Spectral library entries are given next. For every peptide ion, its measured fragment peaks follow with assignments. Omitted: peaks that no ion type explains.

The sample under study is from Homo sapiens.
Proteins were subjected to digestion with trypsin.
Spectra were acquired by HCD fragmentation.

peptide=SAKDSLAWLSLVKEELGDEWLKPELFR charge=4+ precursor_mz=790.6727
102.055 / 74 "Imm-E"; 120.081 / 515 "Imm-F"; 131.081 / 124 "a2"; 159.091 / 632 "Imm-W"; 175.119 / 261 "y1";
340.186 / 73 "int. PEL"; 387.187 / 92 "int. KEE"; 402.197 / 100 "b4"; 435.270 / 107 "y3"; 630.334 / 59 "y15^3+";
661.365 / 1000 "y5"; 673.356 / 115 "b7"; 816.420 / 59 "y13^2+"; 859.426 / 103 "b8"; 902.549 / 194 "y7";
944.995 / 97 "y15^2+"; 945.489 / 127 "y15^2+ 13C"; 994.527 / 99 "y16^2+"; 1088.614 / 99 "y8"; 1094.575 / 73 "y18^2+";
1389.703 / 84 "y11"
Reliability: secure

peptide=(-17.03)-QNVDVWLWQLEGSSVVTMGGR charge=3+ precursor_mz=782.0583
159.093 / 214 "Imm-W"; 159.114 / 27 "int. SV-CO"; 169.098 / 33 "int. SV-H2O"; 175.120 / 29 "y1"; 187.110 / 70 "int. SV";
215.104 / 63 "int. VD"; 226.084 / 139 "b2"; 232.141 / 40 "y2"; 272.179 / 58 "int. WL-CO"; 289.164 / 241 "y3";
297.158 / 344 "a3"; 300.173 / 120 "int. WL"; 315.148 / 133 "int. WQ"; 325.153 / 539 "b3"; 420.204 / 171 "y4";
423.152 / 37 "b4-NH3"; 428.235 / 49 "int. LWQ"; 440.181 / 1000 "b4"; 511.256 / 146 "a5"; 521.253 / 448 "y5";
539.250 / 257 "b5"; 620.323 / 481 "y6"; 651.826 / 38 "y13-H2O^2+"; 719.392 / 197 "y7"; 725.331 / 234 "b6";
806.430 / 65 "y8"; 893.464 / 38 "y9"; 950.484 / 266 "y10"; 1079.521 / 205 "y11"; 1192.604 / 159 "y12"
Reliability: secure

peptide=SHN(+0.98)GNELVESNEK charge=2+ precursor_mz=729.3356
110.073 / 154 "Imm-H"; 129.103 / 95 "y1-H2O"; 130.087 / 42 "y1-NH3"; 147.114 / 128 "y1"; 197.104 / 121 "a2";
225.099 / 1000 "b2"; 258.147 / 42 "y2-H2O"; 276.158 / 44 "y2"; 340.127 / 45 "b3"; 390.201 / 41 "y3";
477.233 / 120 "y4"; 606.277 / 162 "y5"; 640.234 / 35 "b6"; 676.810 / 26 "y12-H2O^2+"; 685.813 / 104 "y12^2+";
705.348 / 44 "y6"; 720.327 / 125 "precursor-H2O^2+"; 720.825 / 127 "precursor-NH3^2+"; 753.317 / 102 "b7"; 852.380 / 79 "b8";
981.427 / 107 "b9"; 1118.528 / 99 "y10"; 1215.543 / 28 "y11-H2O"; 1216.531 / 41 "y11-NH3"; 1233.562 / 568 "y11"
Reliability: secure

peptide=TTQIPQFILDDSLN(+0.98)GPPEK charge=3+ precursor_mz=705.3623
120.081 / 657 "Imm-F"; 129.102 / 130 "y1-H2O"; 130.086 / 134 "y1-NH3"; 147.113 / 130 "y1"; 175.108 / 144 "a2";
185.093 / 209 "b2-H2O"; 201.124 / 99 "int. SL"; 203.103 / 159 "b2"; 214.156 / 98 "int. QI-CO"; 226.119 / 591 "int. PQ";
229.119 / 99 "int. LD"; 242.151 / 122 "int. QI"; 313.152 / 493 "b3-H2O"; 324.155 / 90 "int. PPE"; 331.162 / 636 "b3";
344.146 / 87 "int. LDD"; 373.185 / 585 "int. PQF"; 416.252 / 145 "a4"; 444.247 / 568 "b4"; 470.263 / 738 "y4";
486.273 / 419 "int. IPQF"; 527.285 / 428 "y5"; 599.358 / 142 "int. PQFIL"; 624.299 / 298 "y6-H2O"; 642.310 / 772 "y6";
669.358 / 340 "b6"; 714.386 / 208 "int. PQFILD"; 755.396 / 401 "y7"; 788.429 / 83 "a7"; 798.420 / 165 "b7-H2O";
799.407 / 117 "b7-NH3"; 816.427 / 735 "b7"; 835.917 / 145 "y15^2+"; 836.426 / 240 "y15^2+ 13C"; 842.427 / 452 "y8";
957.453 / 506 "y9"; 1072.482 / 1000 "y10"; 1167.556 / 88 "y11-H2O"; 1168.560 / 104 "y11-H2O 13C"; 1185.565 / 896 "y11";
1445.715 / 122 "y13"; 1446.711 / 138 "y13 13C"
Reliability: secure